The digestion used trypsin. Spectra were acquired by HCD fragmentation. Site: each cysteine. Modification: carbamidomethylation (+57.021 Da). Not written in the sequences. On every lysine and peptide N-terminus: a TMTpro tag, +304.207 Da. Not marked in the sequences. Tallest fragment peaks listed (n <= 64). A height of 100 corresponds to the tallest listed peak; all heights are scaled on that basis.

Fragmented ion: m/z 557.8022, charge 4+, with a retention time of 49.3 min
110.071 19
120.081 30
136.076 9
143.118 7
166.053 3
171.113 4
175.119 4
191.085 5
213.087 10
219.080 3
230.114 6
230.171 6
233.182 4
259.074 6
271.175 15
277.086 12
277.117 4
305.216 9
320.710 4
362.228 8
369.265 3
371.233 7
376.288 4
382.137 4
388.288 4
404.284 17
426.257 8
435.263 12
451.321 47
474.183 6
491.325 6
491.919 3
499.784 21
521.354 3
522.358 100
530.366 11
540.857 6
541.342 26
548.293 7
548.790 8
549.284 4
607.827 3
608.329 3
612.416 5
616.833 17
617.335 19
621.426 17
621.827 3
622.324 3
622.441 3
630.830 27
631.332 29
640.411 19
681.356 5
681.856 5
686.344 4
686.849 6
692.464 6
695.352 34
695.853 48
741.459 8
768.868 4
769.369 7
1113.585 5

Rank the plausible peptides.
VHVTQEDFEM(ox)AVAK - 0.99

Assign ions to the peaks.
| m/z | ion |
|---|---|
| 110.071 | immonium H |
| 120.081 | immonium F |
| 143.118 | internal-AV-CO |
| 171.113 | internal-AV |
| 191.085 | internal-M(ox)A-CO |
| 219.080 | internal-M(ox)A |
| 230.114 | internal-TQ |
| 259.074 | internal-EM(ox)-H2O |
| 271.175 | b2++ |
| 277.086 | internal-EM(ox) |
| 277.117 | internal-FE |
| 305.216 | whole tag |
| 320.710 | b3++ |
| 362.228 | b4-H2O++ |
| 371.233 | b4++ |
| 376.288 | a1+ |
| 404.284 | b1+ |
| 426.257 | b5-H2O++ |
| 435.263 | b5++ |
| 451.321 | y1+ |
| 474.183 | internal-TQED |
| 499.784 | b6++ |
| 522.358 | y2+ |
| 541.342 | b2+ |
| 548.293 | b7-H2O++ |
| 548.790 | b7-NH3++ |
| 612.416 | a3+ |
| 621.426 | y3+ |
| 621.827 | b8-H2O++ |
| 622.324 | b8-NH3++ |
| 630.830 | b8++ |
| 631.332 | b8++ M+1 |
| 640.411 | b3+ |
| 686.344 | b9-H2O++ |
| 686.849 | b9-H2O++ M+1 |
| 692.464 | y4+ |
| 695.352 | b9++ |
| 695.853 | b9++ M+1 |
| 741.459 | b4+ |
| 768.868 | b10++ |
| 769.369 | b10++ M+1 |
| 1113.585 | b7+ |

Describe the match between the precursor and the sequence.
Referenced to the computed m/z of 557.8024, the error is -0.3 ppm.